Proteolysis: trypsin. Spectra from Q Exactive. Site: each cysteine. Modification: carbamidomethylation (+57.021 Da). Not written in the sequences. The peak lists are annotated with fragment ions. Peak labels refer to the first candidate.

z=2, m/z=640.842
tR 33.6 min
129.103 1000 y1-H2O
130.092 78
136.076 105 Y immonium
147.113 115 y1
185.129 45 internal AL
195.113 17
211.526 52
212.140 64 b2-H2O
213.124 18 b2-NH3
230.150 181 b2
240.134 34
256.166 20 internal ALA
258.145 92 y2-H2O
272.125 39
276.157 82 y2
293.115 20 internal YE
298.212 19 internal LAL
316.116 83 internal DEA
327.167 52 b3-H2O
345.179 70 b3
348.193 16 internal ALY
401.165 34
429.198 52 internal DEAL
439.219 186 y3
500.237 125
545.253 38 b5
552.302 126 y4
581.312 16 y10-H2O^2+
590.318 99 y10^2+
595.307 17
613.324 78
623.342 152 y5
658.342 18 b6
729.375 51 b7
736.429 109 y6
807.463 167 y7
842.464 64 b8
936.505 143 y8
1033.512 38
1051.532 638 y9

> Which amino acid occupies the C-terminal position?
Lysine, written K.

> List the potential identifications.
1) TKDEALALYEK	99%

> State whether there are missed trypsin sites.
missed=1; after K2.